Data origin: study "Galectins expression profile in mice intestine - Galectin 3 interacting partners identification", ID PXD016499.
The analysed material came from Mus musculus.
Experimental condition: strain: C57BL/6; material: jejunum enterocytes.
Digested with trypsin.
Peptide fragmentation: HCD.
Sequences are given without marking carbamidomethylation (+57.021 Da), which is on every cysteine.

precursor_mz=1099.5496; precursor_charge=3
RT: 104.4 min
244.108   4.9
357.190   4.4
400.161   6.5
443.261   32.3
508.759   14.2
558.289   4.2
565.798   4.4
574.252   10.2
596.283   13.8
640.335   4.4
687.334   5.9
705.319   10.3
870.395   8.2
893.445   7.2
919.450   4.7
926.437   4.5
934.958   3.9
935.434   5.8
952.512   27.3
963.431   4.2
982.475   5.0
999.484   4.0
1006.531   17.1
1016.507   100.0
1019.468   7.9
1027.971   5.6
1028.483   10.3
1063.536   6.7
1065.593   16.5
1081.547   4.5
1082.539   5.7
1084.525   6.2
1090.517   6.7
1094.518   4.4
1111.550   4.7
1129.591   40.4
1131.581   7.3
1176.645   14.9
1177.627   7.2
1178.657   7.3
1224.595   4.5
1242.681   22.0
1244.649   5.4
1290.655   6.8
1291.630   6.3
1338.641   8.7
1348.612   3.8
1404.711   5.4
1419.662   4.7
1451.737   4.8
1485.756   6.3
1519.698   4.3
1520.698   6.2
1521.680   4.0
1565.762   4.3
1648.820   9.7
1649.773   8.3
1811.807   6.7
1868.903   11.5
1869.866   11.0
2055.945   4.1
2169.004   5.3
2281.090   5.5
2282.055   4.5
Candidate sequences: {"DFHPVPSIIGINNDEYGWILPTIM(ox)DPAQK": 0.99}
Mods: oxidation on M24
Formula: C151H226N36O45S
Calculated mass: 3295.6224 Da
Precursor mass error: +1.4 ppm
Cleavages seen: 17 of 28
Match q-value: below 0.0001
Protein match: Pyrethroid hydrolase Ces2e (Ces2e, Q8BK48)
Species: Mus musculus
What each peak is:
int(GW) 244.108
int(GWI) 357.190
b3 400.161
y4 443.261
y9 2+ 508.759
y5 558.289
int(PTIM(ox)D) 574.252
b5 596.283
y6 705.319
b8 893.445
y8 919.450
b17-NH3 2+ 926.437
b17 2+ 934.958
y9-CH4SO 952.512
y9-NH3 999.484
b9 1006.531
y9 1016.507
b18-NH3 2+ 1019.468
b18 2+ 1027.971
b10 1063.536
y10-CH4SO 1065.593
b19 2+ 1084.525
y10 1129.591
b11 1176.645
y11 1242.681
b13 1404.711
y13 1485.756
b15 1648.820
b17 1868.903
b20 2281.090